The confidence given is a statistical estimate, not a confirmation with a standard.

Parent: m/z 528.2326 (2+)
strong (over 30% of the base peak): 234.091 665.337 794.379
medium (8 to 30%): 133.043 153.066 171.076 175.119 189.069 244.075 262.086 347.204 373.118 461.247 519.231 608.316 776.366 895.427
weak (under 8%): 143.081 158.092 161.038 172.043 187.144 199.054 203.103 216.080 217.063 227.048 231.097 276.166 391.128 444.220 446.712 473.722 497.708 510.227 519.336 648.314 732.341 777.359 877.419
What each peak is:
y1 +R	175.119
y6	665.337
y7 +E	794.379
y8 +T	895.427
b2 +C[Carbamidomethyl]T	262.086
b3 +E	391.128
y1-NH3	158.092
y6-NH3	648.314
y7-H2O	776.366
y7-NH3	777.359
y8-H2O	877.419
b2-H2O	244.075
b3-H2O	373.118
a1	133.043
a2	234.091
prec-H2O++	519.231
internal-TE-CO	203.103
internal-TE	231.097
Ranking: {"C[Carbamidomethyl]TESAFQGR": "secure, 99%"}
Mass error: +0.4 ppm; Backbone bonds with an ion: 4 of 8; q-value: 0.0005; Measured neutral mass: 1054.451 Da; Order taken from the database: S4-G8

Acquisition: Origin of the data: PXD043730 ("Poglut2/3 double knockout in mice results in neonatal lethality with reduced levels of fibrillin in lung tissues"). The specimen is from Mus musculus. Digestion: trypsin. The mass spectrometer used was Q Exactive, with HCD as the fragmentation method.